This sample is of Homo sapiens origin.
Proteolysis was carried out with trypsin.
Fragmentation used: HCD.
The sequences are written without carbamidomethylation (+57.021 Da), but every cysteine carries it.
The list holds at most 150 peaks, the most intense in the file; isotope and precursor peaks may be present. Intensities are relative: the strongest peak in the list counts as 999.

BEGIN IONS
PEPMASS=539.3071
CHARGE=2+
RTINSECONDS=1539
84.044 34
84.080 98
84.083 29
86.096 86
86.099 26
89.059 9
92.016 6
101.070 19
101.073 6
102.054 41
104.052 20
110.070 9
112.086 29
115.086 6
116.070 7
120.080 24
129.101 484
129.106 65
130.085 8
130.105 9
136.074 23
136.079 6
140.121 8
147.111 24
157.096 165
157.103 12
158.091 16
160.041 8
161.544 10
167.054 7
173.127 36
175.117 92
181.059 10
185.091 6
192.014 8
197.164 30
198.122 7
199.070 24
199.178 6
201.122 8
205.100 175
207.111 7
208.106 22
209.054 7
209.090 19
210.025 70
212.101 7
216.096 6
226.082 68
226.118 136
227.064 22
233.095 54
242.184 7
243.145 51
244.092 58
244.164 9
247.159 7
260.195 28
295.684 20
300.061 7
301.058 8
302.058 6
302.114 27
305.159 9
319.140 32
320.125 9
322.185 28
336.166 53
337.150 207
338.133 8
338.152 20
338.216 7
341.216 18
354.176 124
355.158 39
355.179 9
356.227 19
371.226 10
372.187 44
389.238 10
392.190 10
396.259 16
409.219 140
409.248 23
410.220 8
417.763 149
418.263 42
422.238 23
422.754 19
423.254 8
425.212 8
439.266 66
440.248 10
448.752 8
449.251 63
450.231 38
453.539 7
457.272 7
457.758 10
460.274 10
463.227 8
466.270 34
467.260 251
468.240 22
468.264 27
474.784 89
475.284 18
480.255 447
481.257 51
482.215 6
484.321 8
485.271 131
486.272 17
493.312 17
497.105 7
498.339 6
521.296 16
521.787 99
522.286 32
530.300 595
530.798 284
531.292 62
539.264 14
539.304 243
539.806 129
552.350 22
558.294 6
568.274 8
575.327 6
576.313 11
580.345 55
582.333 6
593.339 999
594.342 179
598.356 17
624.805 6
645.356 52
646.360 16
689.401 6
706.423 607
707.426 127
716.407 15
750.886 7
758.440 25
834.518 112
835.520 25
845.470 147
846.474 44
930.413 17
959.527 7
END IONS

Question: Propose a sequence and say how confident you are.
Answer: ENKILASFR
Assignment confidence: 0.99

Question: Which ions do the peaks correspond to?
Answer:
175.12: y1
322.19: y2
409.22: y3
480.26: y4
593.34: y5
706.42: y6
834.52: y7
417.76: y7^2
474.78: y8^2
244.09: b2
372.19: b3
485.27: b4
598.36: b5
158.09: y1-NH3
305.16: y2-NH3
392.19: y3-NH3
463.23: y4-NH3
575.33: y5-H2O
576.31: y5-NH3
689.40: y6-NH3
409.25: y7-NH3^2
466.27: y8-NH3^2
226.08: b2-H2O
227.06: b2-NH3
354.18: b3-H2O
355.16: b3-NH3
467.26: b4-H2O
468.24: b4-NH3
580.35: b5-H2O
102.05: a1
216.10: a2
530.30: parent-H2O^2
539.30: parent^2
242.18: internal KI
243.15: internal NK
356.23: internal NKI
84.04: imm E-H2O
84.08: imm K-NH3
86.10: imm L/I
112.09: imm R-NH3
120.08: imm F
355.18: b3-H2O iso1
410.22: y3 iso1
418.26: y7^2 iso1
468.26: b4-H2O iso1
475.28: y8^2 iso1
481.26: y4 iso1
486.27: b4 iso1
530.80: parent-H2O^2 iso1
539.81: parent^2 iso1
594.34: y5 iso1
707.43: y6 iso1
835.52: y7 iso1
Probable second peptide in the scan: KPLGPPPPSYTCFR [z=3] - b4 396.26, y3 482.22, b5 493.31, y7 930.41